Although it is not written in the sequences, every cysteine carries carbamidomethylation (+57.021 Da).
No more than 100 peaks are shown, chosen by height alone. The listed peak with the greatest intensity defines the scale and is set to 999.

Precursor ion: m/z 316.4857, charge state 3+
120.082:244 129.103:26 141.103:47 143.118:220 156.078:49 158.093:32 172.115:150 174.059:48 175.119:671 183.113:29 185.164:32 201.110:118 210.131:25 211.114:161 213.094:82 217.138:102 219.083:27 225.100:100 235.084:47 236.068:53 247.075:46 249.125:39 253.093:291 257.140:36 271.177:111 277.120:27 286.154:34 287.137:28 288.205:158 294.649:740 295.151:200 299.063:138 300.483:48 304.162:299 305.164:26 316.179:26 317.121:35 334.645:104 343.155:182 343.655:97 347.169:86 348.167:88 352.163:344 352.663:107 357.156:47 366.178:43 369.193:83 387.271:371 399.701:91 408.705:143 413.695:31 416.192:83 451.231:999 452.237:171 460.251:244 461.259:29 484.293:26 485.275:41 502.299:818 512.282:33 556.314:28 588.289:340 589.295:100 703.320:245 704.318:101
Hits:
- MLDHFER (99%)
Formula: C41H62N12O12S
Cleavages seen: 6 of 6
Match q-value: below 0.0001
Species: Brucella abortus
Neutral mass: 946.435 Da
Residues the ladder does not order: none
What each peak is:
y1	175.119
y2	304.162
y3	451.231
y4	588.289
y4 2+	294.649
y5	703.320
y5 2+	352.163
y6 2+	408.705
y1-NH3	158.093
y2-H2O	286.154
y2-NH3	287.137
y5-H2O 2+	343.155
y6-H2O 2+	399.701
a2	217.138
internal DH-CO	225.100
internal FE-CO	249.125
internal DH	253.093
internal FE	277.120
internal LDH	366.178
Imm-F	120.082
y4 2+ iso1	295.151
y2 iso1	305.164
y5-H2O 2+ iso1	343.655
y5 2+ iso1	352.663
y3 iso1	452.237
y4 iso1	589.295
y5 iso1	704.318

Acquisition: Species: Brucella abortus. Recorded for this sample: strain: 104-M; material: cells. Protease: trypsin. These spectra were measured on Q Exactive.